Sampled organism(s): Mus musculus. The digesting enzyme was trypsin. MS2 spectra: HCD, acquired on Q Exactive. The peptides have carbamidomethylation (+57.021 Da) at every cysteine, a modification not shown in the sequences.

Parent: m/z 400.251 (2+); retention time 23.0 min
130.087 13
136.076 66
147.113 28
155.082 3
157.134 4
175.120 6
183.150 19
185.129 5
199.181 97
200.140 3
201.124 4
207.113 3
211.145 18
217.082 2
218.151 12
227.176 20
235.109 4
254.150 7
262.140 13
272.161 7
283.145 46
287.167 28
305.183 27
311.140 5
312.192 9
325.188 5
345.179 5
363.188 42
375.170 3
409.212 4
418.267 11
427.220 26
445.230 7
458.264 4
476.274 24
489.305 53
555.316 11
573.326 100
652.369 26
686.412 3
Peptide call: LLPLTDK
ID confidence: 99%
Mods: none
Monoisotopic mass: 798.4851 Da
Intensity explained: 60%
Bond coverage: 6 of 6
Source protein: Plectin (Plec, Q9QXS1)
Residues: 3025-3031
Measured neutral mass: 798.487 Da
Labelled peaks: y(5) at 573.326, a(2) at 199.181, y(3) at 363.188, y(1) at 147.113, y(5)^2+ at 287.167, int(PLTD) at 427.220, y(4) at 476.274, b(2) at 227.176, int(LP-CO) at 183.150, int(LP) at 211.145, y(1)-NH3 at 130.087, y(2) at 262.140, y(5)-H2O at 555.316, int(PLT) at 312.192, y(3)-H2O at 345.179, y(4)-H2O at 458.264, y(6) at 686.412, int(TD) at 217.082
Probable second peptide in the scan: FYALSAK [z=2] - y(2) at 218.151, y(3) at 305.183, b(2) at 311.140, y(4) at 418.267, y(5) at 489.305, y(6) at 652.369